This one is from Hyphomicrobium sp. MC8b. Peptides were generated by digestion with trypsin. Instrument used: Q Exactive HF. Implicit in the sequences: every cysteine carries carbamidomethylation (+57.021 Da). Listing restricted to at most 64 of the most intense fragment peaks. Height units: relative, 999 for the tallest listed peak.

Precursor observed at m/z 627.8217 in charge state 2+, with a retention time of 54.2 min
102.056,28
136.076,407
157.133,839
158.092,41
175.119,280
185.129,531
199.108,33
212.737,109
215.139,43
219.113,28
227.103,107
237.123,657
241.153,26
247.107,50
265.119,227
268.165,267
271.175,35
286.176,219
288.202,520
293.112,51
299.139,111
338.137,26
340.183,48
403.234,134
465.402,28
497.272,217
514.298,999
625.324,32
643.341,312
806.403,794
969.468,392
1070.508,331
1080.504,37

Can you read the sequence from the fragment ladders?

The precursor's neutral mass is 1253.629 Da, given m/z 627.8217 and charge 2+.

y ions, from the C-terminus, starting at water plus a proton (19.018):
y1 175.119: +156.101 = R
y2 288.202: +113.083 = L/I
y4 514.298: +226.096 = tentatively E + P, order unknown
y5 643.341: +129.043 = E
y6 806.403: +163.062 = Y
y7 969.468: +163.065 = Y
y8 1070.508: +101.040 = T
From the final y ion to the whole peptide (MH+): 184.13 = tentatively A + L/I, order unknown

b ladder (N-terminus first), start = proton (1.007):
b2 185.129: +184.122 = tentatively A + L/I, order unknown
b3 286.176: +101.047 = T

Partial sequence: [184.122]TYYE[226.096]LR. Mass does not tell L from I, so L stands for either.

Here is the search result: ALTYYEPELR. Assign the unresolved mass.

AL weighs 184.121, for the gap of 184.122.
PE weighs 226.095, for the gap of 226.096.
The peptide's calculated mass is 1253.629 Da.

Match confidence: 0.99
Fragment assignments: 175.119 [y1 +R], 288.202 [y2 +L], 514.298 [y4 +PE], 643.341 [y5 +E], 806.403 [y6 +Y], 969.468 [y7 +Y], 1070.508 [y8 +T], 185.129 [b2 +AL], 286.176 [b3 +T], 158.092 [y1-NH3], 271.175 [y2-NH3], 497.272 [y4-NH3], 625.324 [y5-H2O], 268.165 [b3-H2O], 157.133 [a2], 199.108 [int(EP-CO)], 215.139 [int(LT)], 227.103 [int(EP)], 237.123 [int(TY-CO)], 247.107 [int(TY-H2O)], 265.119 [int(TY)], 293.112 [int(YE)], 340.183 [int(PEL)], 102.056 [Imm-E], 136.076 [Imm-Y]